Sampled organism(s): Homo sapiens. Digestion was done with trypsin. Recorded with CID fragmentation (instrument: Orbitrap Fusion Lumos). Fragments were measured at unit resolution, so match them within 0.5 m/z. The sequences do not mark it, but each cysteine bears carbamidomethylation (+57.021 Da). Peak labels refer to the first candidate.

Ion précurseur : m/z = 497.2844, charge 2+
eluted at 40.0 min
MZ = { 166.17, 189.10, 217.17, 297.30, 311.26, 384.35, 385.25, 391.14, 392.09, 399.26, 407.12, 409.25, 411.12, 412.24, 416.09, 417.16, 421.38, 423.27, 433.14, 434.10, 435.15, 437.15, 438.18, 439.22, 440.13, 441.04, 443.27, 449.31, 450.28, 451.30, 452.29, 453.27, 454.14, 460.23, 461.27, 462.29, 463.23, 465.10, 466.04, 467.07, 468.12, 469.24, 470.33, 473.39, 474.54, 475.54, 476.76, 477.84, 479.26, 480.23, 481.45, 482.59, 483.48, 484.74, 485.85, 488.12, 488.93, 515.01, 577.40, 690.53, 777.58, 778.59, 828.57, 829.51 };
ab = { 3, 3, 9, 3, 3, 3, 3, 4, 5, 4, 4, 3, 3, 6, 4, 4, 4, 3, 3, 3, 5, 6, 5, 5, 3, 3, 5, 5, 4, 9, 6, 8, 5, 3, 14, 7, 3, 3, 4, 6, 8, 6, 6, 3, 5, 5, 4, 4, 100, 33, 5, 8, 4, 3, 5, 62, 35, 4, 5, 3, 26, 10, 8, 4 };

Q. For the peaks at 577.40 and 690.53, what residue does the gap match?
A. The interval measures 113.13 and matches leucine or isoleucine (L/I), residue mass 113.08.

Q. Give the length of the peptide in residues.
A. The peptide is 9 residues long.

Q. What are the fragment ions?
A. y1 = 166.17, y4 = 449.31, y5 = 577.40, y6 = 690.53, y7 = 777.58, b2 = 217.17, b8 = 828.57, b4-H2O = 399.26, a2 = 189.10, prec-H2O++ = 488.12, y7 iso1 = 778.59, b8 iso1 = 829.51

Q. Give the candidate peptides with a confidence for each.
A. {"SESLKLGLF": "secure, 99%"}

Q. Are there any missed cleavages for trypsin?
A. 1, C-terminal to K5.